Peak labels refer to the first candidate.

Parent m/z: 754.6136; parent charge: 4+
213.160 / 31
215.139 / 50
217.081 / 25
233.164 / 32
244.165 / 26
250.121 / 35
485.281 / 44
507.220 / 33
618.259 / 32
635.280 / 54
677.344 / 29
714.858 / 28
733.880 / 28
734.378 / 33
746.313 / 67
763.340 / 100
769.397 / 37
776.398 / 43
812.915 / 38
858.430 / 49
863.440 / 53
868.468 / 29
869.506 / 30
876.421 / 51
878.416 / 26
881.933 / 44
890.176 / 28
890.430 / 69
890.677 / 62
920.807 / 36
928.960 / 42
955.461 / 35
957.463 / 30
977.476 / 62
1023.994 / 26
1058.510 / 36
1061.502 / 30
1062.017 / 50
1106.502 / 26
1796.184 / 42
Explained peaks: int(TL) at 215.139; int(TD) at 217.081; y2+ at 250.121; y4+ at 507.220; y5-NH3+ at 618.259; y5+ at 635.280; y6-NH3+ at 746.313; y6+ at 763.340; y7+ at 876.421; b15++ at 881.933; b16++ at 955.461; y8+ at 977.476; b18-H2O++ at 1061.502; y9+ at 1106.502
Assignment: LAETTDKVKQGFWEEFETLQQQECK (prob. 0.90)
Modified residues: none; Calculated monoisotopic mass: 3014.4332 Da; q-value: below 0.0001; Source protein: Tyrosine-protein phosphatase non-receptor type 11 (PTPN11, Q06124); Precursor neutral mass: 3014.425 Da; Residues the ladder does not order: L1-E15, Q22-E23, C24-K25

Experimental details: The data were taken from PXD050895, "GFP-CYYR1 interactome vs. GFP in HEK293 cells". Source species: Homo sapiens. Conditions of this sample: strain: HEK293; material: cell lysate; extract: GFP-Trap affinity pull-down. Proteins were cut into peptides with trypsin. Which instrument and fragmentation? Q Exactive HF-X and HCD.